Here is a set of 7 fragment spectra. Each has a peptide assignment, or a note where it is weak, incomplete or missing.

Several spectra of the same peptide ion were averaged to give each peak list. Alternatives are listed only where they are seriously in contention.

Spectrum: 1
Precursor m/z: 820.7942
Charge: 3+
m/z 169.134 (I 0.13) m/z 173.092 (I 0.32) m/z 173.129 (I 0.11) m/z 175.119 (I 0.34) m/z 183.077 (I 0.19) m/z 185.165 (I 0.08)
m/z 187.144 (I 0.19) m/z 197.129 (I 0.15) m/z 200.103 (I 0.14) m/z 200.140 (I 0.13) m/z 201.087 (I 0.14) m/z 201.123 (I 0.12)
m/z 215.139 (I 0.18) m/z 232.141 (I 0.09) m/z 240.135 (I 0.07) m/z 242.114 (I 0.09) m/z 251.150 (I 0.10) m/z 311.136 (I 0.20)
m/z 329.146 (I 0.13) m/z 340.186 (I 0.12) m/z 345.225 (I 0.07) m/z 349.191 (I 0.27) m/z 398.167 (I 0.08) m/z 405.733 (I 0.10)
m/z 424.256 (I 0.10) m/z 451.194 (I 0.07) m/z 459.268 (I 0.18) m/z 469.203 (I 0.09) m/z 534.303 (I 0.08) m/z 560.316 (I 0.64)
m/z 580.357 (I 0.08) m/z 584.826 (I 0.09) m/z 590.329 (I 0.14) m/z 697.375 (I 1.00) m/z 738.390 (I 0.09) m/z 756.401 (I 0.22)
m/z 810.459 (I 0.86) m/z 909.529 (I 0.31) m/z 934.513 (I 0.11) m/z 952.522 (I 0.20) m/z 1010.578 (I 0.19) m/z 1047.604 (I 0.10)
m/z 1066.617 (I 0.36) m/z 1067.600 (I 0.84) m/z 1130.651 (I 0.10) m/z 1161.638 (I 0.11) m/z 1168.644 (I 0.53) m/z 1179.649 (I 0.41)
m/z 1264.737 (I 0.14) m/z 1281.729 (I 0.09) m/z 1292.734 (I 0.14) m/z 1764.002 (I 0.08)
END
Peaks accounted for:
- y6, 697.375
- y7, 810.459
- y10, 1067.600
- y5, 560.316
- y11, 1168.644
- b11, 1179.649
- y20^2, 1066.617
- y1, 175.119
- a2, 173.092
- y8, 909.529
- y6^2, 349.191
- b7, 756.401
- b9, 952.522
- b3-H2O, 311.136
- y9, 1010.578
- internal-LT-CO, 187.144
- b2-H2O, 183.077
- y4, 459.268
- internal-LT, 215.139
- internal-PV, 197.129
- b2, 201.087
- internal-AQ, 200.103
- b12, 1292.734
- a12, 1264.737
- b11^2, 590.329
- internal-PV-CO, 169.134
- b3, 329.146
- internal-TV, 201.123
- y6-H2O^2, 340.186
- internal-TV-CO, 173.129
- b9-H2O, 934.513
- b11-H2O, 1161.638
- y7^2, 405.733
- internal-LH, 251.150
- internal-PVIN, 424.256
- b10-H2O, 1047.604
- y21^2, 1130.651
- y2, 232.141
- y12, 1281.729
- b7-H2O, 738.390
- b5-H2O, 469.203
- y11^2, 584.826
- b4-H2O, 398.167
- y10^2, 534.303
- b17, 1764.002
- y3, 345.225
Likeliest peptide: EAQSALRPVINLTGTVLHTNLGR
Conf.: secure
Molecular formula: C106H182N34O33
Backbone bonds with an ion: 16 of 22
Order taken from the database: E1-A2, S4-R7, P8-V9, I10-N11

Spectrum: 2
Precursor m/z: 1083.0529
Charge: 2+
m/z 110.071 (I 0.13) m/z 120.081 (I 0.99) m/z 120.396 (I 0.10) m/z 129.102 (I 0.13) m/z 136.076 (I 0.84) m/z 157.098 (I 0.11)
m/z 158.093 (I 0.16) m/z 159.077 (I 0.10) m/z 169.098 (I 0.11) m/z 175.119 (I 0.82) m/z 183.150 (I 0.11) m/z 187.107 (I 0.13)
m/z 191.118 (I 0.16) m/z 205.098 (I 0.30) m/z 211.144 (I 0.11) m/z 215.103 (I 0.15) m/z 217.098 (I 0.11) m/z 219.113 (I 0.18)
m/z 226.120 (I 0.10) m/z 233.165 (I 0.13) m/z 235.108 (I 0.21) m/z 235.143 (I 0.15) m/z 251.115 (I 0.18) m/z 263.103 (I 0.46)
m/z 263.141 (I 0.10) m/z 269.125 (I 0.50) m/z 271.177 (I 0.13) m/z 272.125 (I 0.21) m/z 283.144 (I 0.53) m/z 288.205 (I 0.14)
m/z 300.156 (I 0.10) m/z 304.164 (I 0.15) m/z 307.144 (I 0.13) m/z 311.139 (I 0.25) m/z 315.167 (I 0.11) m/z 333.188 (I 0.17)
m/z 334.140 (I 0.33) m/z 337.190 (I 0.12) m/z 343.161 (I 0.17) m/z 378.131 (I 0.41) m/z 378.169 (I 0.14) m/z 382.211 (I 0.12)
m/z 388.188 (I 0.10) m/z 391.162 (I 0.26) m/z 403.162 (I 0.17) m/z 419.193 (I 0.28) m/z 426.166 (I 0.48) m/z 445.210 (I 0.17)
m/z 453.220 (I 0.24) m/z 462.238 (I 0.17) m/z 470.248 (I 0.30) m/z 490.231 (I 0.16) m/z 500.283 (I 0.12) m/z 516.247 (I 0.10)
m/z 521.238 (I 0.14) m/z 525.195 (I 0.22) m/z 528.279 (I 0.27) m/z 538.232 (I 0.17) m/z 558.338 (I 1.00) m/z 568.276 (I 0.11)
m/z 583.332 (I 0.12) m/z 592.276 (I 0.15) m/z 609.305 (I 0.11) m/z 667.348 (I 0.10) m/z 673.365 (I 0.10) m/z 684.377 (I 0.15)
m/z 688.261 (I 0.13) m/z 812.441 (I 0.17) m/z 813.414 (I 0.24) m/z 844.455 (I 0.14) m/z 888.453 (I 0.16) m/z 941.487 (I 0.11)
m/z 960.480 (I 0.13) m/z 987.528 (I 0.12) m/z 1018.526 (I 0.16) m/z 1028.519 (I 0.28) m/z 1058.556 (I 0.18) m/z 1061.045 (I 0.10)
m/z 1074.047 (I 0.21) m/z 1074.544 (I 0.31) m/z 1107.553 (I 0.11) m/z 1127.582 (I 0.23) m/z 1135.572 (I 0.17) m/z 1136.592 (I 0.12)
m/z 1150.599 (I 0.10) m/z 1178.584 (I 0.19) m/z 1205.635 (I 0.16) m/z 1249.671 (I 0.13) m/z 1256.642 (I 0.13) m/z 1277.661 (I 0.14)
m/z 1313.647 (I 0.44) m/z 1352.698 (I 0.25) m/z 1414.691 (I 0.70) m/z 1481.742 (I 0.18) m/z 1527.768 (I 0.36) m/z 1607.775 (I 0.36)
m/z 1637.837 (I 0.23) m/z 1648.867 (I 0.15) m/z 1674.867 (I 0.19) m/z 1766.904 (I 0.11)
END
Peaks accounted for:
- y5, 558.338
- imm F, 120.081
- y1, 175.119
- b2-NH3, 269.125
- b14, 1607.775
- p-NH3^2, 1074.544
- b4, 528.279
- y12, 1352.698
- b7, 813.414
- y15, 1637.837
- p-H2O^2, 1074.047
- b10, 1178.584
- y10, 1058.556
- y13, 1481.742
- y18^2, 1018.526
- y1-NH3, 158.093
- y8, 888.453
- y11, 1205.635
- b6, 684.377
- b11, 1277.661
- y2, 288.205
- b8, 960.480
- a11, 1249.671
- y2-NH3, 271.177
- y9, 987.528
- a4, 500.283
- b3-NH3, 382.211
- internal-VNT, 315.167
- b5-NH3, 568.276
- b9, 1107.553
- b6-NH3, 667.348
- y6, 673.365
- internal-IEG, 300.156
- a10, 1150.599
Likeliest peptide: ERIEGVEFFAVNTDAQALR
Conf.: secure
Molecular formula: C95H149N27O31
Backbone bonds with an ion: 12 of 18
Order taken from the database: R2-E4, G5-V6, N12-T13, A15-A17

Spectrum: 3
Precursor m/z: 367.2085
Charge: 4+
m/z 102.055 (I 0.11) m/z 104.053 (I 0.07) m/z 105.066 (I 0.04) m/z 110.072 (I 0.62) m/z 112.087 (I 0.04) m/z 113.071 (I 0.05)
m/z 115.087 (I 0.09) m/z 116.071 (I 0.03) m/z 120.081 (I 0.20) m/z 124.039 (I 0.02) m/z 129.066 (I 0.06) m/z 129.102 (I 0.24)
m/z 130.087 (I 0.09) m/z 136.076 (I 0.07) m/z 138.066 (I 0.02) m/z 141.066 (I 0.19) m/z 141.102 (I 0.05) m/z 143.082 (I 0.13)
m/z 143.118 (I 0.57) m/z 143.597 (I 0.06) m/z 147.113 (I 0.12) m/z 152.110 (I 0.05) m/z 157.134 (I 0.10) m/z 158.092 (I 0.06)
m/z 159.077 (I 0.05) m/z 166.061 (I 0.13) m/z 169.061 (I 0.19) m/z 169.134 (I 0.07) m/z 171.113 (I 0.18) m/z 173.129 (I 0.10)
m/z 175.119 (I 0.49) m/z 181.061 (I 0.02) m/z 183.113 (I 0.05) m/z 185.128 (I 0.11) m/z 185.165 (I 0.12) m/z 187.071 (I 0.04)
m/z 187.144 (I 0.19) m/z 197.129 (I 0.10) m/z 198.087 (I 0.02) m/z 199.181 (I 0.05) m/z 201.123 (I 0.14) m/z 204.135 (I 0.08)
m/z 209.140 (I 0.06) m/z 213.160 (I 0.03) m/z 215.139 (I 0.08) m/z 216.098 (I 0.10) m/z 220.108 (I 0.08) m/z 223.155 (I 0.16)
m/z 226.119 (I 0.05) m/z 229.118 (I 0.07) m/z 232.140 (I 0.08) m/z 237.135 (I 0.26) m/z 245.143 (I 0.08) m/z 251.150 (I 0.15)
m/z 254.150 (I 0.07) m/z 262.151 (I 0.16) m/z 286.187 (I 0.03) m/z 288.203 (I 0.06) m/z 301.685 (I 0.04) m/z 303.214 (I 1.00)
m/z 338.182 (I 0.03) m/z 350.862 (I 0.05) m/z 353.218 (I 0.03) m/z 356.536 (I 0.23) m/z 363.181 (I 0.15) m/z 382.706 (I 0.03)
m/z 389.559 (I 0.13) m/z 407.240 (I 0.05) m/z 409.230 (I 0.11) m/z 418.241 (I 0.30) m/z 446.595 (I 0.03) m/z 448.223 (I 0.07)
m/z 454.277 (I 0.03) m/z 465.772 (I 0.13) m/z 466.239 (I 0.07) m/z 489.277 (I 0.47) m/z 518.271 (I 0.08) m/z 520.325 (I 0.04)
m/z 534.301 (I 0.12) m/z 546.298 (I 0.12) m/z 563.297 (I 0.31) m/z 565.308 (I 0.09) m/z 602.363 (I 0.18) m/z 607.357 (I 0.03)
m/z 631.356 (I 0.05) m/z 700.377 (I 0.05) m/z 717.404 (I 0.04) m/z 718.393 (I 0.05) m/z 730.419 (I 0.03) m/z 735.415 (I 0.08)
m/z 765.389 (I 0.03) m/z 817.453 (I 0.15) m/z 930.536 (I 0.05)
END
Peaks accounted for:
- y2, 303.214
- imm H, 110.072
- internal-GL-CO, 143.118
- y1, 175.119
- y4, 489.277
- y3, 418.241
- internal-VH, 237.135
- y9^3, 356.536
- b2-H2O, 169.061
- y5, 602.363
- internal-GL, 171.113
- internal-HI-CO, 223.155
- internal-HI, 251.150
- y7, 817.453
- internal-IS, 201.123
- y8^2, 465.772
- y10^3, 389.559
- y9^2, 534.301
- internal-LV-CO, 185.165
- y7^2, 409.230
- internal-IA, 185.128
- a1, 102.055
- internal-IS-CO, 173.129
- internal-IA-CO, 157.134
- internal-SQ, 216.098
- b5-H2O, 518.271
- y4^2, 245.143
- internal-HISQ, 466.239
- y1-NH3, 158.092
- y2-NH3^2, 143.597
- internal-VH-CO, 209.140
- y2^2, 152.110
- b6-H2O, 631.356
- b7-H2O, 718.393
- a2, 159.077
- internal-IS-H2O, 183.113
- y8, 930.536
- internal-GLVH, 407.240
- imm R-NH3, 112.087
- y5^2, 301.685
- b2, 187.071
- y6, 730.419
- internal-LV, 213.160
- y2-NH3, 286.187
- internal-HIS, 338.182
- internal-SQ-H2O, 198.087
Likeliest peptide: EGLVHISQIADKR
Conf.: secure
Molecular formula: C63H108N20O20
Backbone bonds with an ion: 11 of 12
Order taken from the database: E1-G2

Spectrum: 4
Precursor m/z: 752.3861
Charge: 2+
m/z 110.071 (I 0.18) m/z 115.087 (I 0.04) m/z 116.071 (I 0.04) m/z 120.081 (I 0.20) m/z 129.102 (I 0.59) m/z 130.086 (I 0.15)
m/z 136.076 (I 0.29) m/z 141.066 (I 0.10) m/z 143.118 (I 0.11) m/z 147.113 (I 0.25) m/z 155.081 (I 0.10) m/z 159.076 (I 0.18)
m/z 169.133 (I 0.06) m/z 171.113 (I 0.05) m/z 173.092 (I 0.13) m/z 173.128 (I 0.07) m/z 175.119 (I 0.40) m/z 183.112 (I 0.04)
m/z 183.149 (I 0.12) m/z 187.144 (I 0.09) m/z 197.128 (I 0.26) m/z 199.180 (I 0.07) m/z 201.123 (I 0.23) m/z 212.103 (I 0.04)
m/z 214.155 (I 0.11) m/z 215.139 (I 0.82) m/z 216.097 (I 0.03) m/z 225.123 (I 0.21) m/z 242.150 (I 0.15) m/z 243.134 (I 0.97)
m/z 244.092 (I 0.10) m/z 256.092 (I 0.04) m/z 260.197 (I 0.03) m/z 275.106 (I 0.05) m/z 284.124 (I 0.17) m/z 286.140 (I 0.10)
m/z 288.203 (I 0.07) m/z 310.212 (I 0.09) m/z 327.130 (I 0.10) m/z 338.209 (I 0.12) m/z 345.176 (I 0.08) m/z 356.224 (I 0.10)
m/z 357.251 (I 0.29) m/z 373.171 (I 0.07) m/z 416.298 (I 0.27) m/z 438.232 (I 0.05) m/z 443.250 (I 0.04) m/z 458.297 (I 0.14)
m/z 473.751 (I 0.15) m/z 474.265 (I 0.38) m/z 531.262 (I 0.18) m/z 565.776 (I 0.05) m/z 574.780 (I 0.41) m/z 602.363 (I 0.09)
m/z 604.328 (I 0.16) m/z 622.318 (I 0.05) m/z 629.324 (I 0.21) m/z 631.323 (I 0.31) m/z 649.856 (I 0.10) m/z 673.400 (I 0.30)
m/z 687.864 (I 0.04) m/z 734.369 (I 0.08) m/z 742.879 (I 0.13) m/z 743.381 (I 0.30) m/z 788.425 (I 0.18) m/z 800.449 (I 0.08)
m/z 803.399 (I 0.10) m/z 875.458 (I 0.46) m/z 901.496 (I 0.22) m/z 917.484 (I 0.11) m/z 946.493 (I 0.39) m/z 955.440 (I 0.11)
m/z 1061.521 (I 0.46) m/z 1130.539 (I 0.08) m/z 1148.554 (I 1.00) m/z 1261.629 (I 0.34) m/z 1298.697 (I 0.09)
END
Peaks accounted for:
- y11, 1148.554
- b2, 243.134
- a2, 215.139
- y10, 1061.521
- y8, 875.458
- y11^2, 574.780
- y1, 175.119
- y9, 946.493
- y12, 1261.629
- y12^2, 631.323
- p-H2O^2, 743.381
- y6, 673.400
- y3, 416.298
- internal-IS, 201.123
- b2-H2O, 225.123
- internal-AS, 159.076
- y10^2, 531.262
- y7, 788.425
- y9^2, 473.751
- b3-H2O, 338.209
- b10-H2O, 955.440
- internal-AS-H2O, 141.066
- y5, 602.363
- y11-H2O, 1130.539
- y2, 288.203
- internal-IS-CO, 173.128
- y8^2, 438.232
- y11-H2O^2, 565.776
- y12-H2O^2, 622.318
- y13^2, 687.864
- internal-IS-H2O, 183.112
- b4, 443.250
Likeliest peptide: ELISN(deam)ASDAADKLR
Conf.: secure
Molecular formula: C62H106N18O25
Backbone bonds with an ion: 12 of 13
Order taken from the database: A10-D11

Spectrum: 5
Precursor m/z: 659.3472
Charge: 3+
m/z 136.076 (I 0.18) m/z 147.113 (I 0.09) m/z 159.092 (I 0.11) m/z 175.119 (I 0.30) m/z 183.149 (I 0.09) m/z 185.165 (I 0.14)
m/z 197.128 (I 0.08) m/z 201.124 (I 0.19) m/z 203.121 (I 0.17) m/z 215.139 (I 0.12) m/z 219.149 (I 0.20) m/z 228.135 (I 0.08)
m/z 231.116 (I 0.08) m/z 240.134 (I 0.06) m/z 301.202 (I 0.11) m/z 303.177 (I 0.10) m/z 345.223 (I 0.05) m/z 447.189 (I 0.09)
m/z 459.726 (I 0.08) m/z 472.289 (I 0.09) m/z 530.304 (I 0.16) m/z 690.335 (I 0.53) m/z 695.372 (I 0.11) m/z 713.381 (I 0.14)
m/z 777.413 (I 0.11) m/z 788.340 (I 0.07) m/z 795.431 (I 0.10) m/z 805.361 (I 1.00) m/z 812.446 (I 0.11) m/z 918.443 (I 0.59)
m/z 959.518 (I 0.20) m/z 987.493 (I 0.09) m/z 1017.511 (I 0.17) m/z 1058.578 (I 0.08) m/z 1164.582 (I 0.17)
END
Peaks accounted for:
- y6, 805.361
- y7, 918.443
- y5, 690.335
- y1, 175.119
- b8, 959.518
- y9, 1164.582
- y8, 1017.511
- y4, 530.304
- b6, 713.381
- b6-H2O, 695.372
- b7, 812.446
- b7-NH3, 795.431
- y2, 303.177
- b9, 1058.578
- y7^2, 459.726
- internal-NL, 228.135
- y6-NH3, 788.340
- b2-H2O, 240.134
Likeliest peptide: EKLDNLVFVIN(deam)C(cam)NLQR
Conf.: secure
Molecular formula: C86H142N24O27S
Backbone bonds with an ion: 9 of 15
Order taken from the database: E1-L6, N13-L14

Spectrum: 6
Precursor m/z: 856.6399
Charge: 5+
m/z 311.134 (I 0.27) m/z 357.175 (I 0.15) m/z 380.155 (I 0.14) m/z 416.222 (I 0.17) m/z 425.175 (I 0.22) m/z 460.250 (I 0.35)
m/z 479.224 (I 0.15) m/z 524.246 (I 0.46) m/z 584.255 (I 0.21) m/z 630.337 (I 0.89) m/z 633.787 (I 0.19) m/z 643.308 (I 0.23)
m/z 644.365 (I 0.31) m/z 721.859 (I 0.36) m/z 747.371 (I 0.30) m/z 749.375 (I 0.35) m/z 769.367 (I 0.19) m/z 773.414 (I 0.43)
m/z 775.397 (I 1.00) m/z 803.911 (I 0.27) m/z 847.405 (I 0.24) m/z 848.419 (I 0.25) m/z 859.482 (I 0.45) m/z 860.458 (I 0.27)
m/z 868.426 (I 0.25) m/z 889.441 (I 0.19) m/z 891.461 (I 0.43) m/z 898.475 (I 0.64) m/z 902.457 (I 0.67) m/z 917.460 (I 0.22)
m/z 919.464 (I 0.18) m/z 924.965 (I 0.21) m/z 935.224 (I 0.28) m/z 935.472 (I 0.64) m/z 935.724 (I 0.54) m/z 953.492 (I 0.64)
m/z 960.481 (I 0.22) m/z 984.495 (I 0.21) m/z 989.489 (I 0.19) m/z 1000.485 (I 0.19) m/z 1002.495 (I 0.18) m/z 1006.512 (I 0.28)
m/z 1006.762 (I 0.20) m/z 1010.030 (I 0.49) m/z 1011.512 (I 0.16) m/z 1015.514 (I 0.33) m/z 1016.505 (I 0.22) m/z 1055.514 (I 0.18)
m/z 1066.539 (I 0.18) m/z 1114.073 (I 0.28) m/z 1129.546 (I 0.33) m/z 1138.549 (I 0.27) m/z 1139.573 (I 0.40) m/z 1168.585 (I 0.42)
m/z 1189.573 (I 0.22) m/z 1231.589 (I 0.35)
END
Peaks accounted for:
- y5, 630.337
- y17^2, 953.492
- y18^2, 1010.030
- b5-H2O, 524.246
- y7, 859.482
- y13^2, 747.371
- y14^2, 803.911
- b3-H2O, 311.134
- y15^2, 868.426
- b4-H2O, 425.175
- y16^2, 924.965
- y19^2, 1066.539
- b9-H2O, 1002.495
- internal-IGAD, 357.175
- internal-ALM(ox)F, 479.224
Likeliest peptide: EQANVALM(ox)FLTGRDNEVDKILGLEIGADDYITKPFNPR
Conf.: uncertain

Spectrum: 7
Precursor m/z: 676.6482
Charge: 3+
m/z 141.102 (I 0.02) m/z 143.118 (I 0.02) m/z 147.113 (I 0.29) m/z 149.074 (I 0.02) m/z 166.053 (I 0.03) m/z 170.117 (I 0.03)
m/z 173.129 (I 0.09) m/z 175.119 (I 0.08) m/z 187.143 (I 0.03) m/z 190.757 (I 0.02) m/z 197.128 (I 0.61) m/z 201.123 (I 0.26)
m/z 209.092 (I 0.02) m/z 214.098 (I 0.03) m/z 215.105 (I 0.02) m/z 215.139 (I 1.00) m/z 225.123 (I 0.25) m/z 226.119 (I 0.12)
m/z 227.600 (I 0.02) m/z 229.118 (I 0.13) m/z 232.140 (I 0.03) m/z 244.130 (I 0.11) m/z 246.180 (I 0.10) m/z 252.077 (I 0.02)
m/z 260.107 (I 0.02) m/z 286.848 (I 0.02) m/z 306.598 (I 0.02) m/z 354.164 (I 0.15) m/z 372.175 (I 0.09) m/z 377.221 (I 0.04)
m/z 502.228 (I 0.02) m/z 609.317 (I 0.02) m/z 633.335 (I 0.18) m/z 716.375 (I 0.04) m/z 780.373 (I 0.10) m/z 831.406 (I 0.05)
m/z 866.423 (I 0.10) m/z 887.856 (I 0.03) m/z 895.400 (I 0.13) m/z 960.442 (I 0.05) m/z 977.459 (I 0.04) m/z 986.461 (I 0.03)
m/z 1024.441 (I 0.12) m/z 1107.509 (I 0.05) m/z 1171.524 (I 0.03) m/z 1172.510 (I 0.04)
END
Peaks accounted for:
- a2, 215.139
- y1, 147.113
- b2-H2O, 225.123
- y6, 633.335
- b3-H2O, 354.164
- y8, 895.400
- y9, 1024.441
- internal-DK, 244.130
- y7, 780.373
- y2, 246.180
- b3, 372.175
- y10-CH4SO, 1107.509
- y8-CH4SO, 831.406
- y9-CH4SO, 960.442
- y7-CH4SO, 716.375
- y3, 377.221
- internal-QM, 260.107
Likeliest peptide: EIELEDKFEN(deam)M(ox)GAQMVK
Conf.: secure
Molecular formula: C86H138N20O32S2
Backbone bonds with an ion: 8 of 16
Order taken from the database: E1-E3, L4-F8, G12-Q14

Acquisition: The sample originates from Escherichia coli. Note that fragmentation was by HCD.